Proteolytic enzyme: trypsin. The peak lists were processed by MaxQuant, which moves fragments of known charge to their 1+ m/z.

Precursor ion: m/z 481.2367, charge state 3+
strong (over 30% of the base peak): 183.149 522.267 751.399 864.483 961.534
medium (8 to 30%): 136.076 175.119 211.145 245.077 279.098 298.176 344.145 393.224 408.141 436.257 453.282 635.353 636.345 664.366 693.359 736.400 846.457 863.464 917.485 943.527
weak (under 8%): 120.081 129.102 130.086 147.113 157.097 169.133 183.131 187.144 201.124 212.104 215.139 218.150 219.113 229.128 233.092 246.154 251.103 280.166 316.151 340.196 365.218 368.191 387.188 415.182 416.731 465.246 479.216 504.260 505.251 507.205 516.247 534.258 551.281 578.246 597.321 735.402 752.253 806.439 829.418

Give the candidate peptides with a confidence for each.
YDEVAQTLEFAR, probability 0.99

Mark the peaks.
immonium F (120.08); immonium Y (136.08); y1 (175.12); y2-NH3 (229.13); y2 (246.15); a2 (251.10); b2 (279.10); DEV internal (344.15); y3 (393.22); b3 (408.14); DEVA internal (415.18); a4 (479.22); y4-H2O (504.26); b4 (507.21); y4 (522.27); b5 (578.25); y5 (635.35); y6 (736.40); y8-H2O (917.49)

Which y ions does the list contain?
y1, y2, y3, y4, y5 and y6.

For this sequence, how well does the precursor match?
The error is -0.2 ppm relative to the theoretical m/z of 481.2368.

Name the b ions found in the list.
b2, b3, b4 and b5.